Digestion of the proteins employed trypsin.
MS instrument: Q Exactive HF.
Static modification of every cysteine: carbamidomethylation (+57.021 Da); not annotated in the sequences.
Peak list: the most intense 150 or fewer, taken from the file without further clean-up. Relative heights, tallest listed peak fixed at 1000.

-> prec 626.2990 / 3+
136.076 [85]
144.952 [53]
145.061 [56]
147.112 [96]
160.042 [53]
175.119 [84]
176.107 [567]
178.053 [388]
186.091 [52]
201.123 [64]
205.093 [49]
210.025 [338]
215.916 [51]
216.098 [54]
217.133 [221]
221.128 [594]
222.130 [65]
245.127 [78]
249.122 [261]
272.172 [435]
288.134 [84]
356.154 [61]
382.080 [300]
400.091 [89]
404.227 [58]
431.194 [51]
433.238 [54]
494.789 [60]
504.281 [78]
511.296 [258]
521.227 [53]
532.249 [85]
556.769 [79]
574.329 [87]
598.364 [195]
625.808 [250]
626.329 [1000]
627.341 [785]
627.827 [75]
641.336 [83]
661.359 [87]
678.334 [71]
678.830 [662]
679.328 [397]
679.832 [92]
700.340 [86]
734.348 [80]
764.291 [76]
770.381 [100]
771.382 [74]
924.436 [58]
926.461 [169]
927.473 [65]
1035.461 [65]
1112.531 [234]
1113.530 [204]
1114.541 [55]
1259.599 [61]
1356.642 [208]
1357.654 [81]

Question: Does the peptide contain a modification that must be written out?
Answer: Yes, record deamidation on Q9.

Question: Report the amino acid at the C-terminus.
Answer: K = lysine.

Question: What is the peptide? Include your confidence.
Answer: FTGSQPFGQ(+0.98)GVEHATANK [0.95]

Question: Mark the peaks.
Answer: 145.061 is int. GS, 147.112 is y1, 216.098 is int. SQ, 217.133 is int. PF-28, 221.128 is a2, 222.130 is a2+i, 245.127 is int. PF, 249.122 is b2, 288.134 is b3-18, 431.194 is int. PFGQ(+0.98), 433.238 is y4, 504.281 is y5, 556.769 is y11(2+), 641.336 is y6, 678.830 is y13(2+), 679.328 is y13(2+)+i, 679.832 is y13(2+)+2i, 734.348 is y14-17(2+), 770.381 is y7, 771.382 is y7+i, 926.461 is y9, 1112.531 is y11, 1113.530 is y11+i, 1114.541 is y11+2i, 1259.599 is y12, 1356.642 is y13, 1357.654 is y13+i

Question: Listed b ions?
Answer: b2.

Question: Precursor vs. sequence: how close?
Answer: The calculated value is m/z 626.2990, and the resulting error is 0.0 ppm.

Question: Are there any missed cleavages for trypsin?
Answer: No missed sites.